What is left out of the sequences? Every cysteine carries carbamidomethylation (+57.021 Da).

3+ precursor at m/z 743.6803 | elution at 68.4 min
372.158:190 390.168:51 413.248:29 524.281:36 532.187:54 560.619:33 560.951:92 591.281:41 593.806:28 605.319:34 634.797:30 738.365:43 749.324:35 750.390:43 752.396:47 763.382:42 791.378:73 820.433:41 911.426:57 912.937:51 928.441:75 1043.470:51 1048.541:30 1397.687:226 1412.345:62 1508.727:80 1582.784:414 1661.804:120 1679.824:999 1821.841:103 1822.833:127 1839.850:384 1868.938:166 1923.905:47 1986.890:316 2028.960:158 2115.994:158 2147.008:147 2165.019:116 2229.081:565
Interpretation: EIM(+15.99)CPGQLQLDHGEFWPR (secure)
Molecular formula: C98H145N27O29S2
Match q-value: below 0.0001
Precursor neutral mass: 2228.019 Da
Peak labels:
372.16,b3-H2O
390.17,b3
524.28,PGQLQ internal
532.19,b4-H2O
605.32,y4
763.38,y12++
791.38,y6
911.43,y7-NH3
928.44,y7
1043.47,y8
1397.69,y11
1508.73,y12-NH3
1582.78,y13
1661.80,y14-H2O
1679.82,y14
1821.84,y15-H2O
1822.83,y15-NH3
1839.85,y15
1986.89,y16
Likely interfering peptide: LSCHFSQAIHLDAYSNPLR (3+), giving y7 820.43, y9 1048.54, y16 1868.94, y17 2028.96, y18 2115.99

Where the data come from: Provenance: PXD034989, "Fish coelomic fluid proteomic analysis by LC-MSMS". Protease for the digest: trypsin. The data come from timsTOF Pro.